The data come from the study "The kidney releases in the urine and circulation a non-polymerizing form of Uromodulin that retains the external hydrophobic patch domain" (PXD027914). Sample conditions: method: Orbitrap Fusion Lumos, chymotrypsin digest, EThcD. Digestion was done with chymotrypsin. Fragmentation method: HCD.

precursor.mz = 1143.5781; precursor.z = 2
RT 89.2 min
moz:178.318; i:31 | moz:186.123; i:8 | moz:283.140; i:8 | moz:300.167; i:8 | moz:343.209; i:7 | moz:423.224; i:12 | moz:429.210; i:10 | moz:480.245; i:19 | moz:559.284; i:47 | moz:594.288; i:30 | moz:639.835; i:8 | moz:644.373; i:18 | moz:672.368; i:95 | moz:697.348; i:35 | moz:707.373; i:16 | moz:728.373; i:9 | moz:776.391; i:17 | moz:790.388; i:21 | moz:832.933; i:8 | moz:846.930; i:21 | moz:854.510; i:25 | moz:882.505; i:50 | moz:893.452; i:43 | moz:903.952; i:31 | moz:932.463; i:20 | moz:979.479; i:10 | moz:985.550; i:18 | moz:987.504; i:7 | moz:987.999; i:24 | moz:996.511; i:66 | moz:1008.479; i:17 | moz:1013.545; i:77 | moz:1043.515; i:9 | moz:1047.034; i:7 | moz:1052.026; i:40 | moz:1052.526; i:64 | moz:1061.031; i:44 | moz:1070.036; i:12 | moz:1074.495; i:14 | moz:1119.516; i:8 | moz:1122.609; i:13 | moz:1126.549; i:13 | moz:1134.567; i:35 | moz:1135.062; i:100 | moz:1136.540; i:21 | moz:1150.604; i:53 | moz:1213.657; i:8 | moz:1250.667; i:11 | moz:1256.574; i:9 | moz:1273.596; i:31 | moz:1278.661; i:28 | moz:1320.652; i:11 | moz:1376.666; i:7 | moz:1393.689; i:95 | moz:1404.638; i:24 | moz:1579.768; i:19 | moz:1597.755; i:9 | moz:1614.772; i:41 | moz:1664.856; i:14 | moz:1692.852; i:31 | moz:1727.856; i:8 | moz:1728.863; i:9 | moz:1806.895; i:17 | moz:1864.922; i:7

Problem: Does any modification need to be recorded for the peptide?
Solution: No modifications to list.

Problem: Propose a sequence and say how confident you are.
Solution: RSVSELPIMHQDWLNGKEF (prob. 0.90)

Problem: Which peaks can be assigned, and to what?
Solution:
186.123 int(GK)
300.167 int(NGK)
343.209 b3+
423.224 y3+
429.210 int(NGKE)
480.245 y4+
559.284 b5+
594.288 y5+
639.835 b11++
644.373 a6+
672.368 b6+
697.348 b12++
707.373 y6+
790.388 b13++
846.930 b14++
854.510 a8+
882.505 b8+
893.452 y7+
903.952 b15++
932.463 b16++
985.550 a9+
987.504 b17-H2O++
987.999 b17-NH3++
996.511 b17++
1008.479 y8+
1013.545 b9+
1052.026 b18-H2O++
1052.526 b18-NH3++
1061.031 b18++
1119.516 y9-NH3+
1122.609 a10+
1134.567 parent-H2O++
1135.062 parent-NH3++
1136.540 y9+
1150.604 b10+
1250.667 a11+
1256.574 y10-NH3+
1273.596 y10+
1278.661 b11+
1376.666 b12-NH3+
1393.689 b12+
1404.638 y11+
1579.768 b13+
1597.755 y13-NH3+
1614.772 y13+
1664.856 a14+
1692.852 b14+
1727.856 y14+
1728.863 y14+ iso1
1806.895 b15+